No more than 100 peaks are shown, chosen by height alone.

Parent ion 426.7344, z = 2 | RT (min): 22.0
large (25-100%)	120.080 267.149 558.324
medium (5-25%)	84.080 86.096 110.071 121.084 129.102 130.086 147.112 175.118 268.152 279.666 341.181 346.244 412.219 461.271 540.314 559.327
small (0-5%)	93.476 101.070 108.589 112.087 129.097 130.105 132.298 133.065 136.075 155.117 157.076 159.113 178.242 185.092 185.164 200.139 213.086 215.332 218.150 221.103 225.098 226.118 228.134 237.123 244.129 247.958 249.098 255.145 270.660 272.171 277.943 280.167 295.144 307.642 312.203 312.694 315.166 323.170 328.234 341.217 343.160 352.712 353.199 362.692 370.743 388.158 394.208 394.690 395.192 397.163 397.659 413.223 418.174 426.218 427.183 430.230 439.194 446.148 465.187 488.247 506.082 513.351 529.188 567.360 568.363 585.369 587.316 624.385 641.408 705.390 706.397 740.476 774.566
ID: FFPDKAK
ID confidence: secure
Mods: none
Calculated mass: 851.4541 Da
Precursor error: +0.1 ppm
Matched intensity: 72%
Bond coverage: 6 of 6
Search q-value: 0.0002
Neutral mass: 851.454 Da
Peak annotations:
* 120.080 = imm F
* 558.324 = y5
* 267.149 = a2
* 129.102 = y1-H2O
* 412.219 = int PDKA
* 559.327 = y5 13C
* 279.666 = y5^2
* 346.244 = y3
* 341.181 = int PDK
* 84.080 = imm K-NH3
* 147.112 = y1
* 268.152 = a2 13C
* 130.086 = y1-NH3
* 461.271 = y4
* 121.084 = imm F 13C
* 540.314 = y5-H2O
* 244.129 = int DK
* 213.086 = int PD
* 705.390 = y6
* 218.150 = y2
* 280.167 = y5^2 13C
* 270.660 = y5-H2O^2
* 295.144 = b2
* 328.234 = y3-H2O
* 413.223 = int PDKA 13C
* 488.247 = int FPDK
* 185.092 = int PD-CO
* 200.139 = y2-H2O
* 706.397 = y6 13C
* 315.166 = int DKA
* 353.199 = y6^2
* 130.105 = y1-H2O 13C

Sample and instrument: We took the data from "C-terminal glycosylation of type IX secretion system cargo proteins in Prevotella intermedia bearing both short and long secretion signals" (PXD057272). The sample under study is from Prevotella intermedia ATCC 25611 = DSM 20706. Sample conditions: strain: ATCC 25611; medium: brain-heart infusion and tryptic soy broth with hemin, vitamin K and cysteine; time: 24 h growth. Proteins were subjected to digestion with trypsin. Spectrometer: Orbitrap Fusion Lumos.